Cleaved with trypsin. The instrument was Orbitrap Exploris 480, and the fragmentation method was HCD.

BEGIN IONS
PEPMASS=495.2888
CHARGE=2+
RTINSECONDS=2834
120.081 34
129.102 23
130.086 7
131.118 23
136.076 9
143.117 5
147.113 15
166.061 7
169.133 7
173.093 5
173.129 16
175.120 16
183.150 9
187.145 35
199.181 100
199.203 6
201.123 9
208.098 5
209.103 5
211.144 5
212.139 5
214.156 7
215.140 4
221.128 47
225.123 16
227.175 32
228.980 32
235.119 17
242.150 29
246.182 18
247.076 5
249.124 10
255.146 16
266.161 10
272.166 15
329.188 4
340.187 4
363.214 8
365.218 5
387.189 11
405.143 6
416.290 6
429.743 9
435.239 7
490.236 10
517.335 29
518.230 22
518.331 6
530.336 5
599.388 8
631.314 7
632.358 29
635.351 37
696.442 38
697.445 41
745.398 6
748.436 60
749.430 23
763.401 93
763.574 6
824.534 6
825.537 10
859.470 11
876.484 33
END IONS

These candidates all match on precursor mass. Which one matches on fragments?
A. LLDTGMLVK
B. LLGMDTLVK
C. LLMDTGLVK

C (LLMDTGLVK).

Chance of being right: 99%
Matched peaks: y1 +K = 147.113, y2 +V = 246.182, y4 +GL = 416.290, y5 +T = 517.335, y6 +D = 632.358, y7 +M = 763.401, y8 +L = 876.484, b2 +LL = 227.175, b6 = 631.314, y1-H2O = 129.102, y1-NH3 = 130.086, y7-H2O = 745.398, y8-NH3 = 859.470, y8-H2O++ = 429.743, a2 = 199.181, internal DTGL = 387.189, internal MDTG = 405.143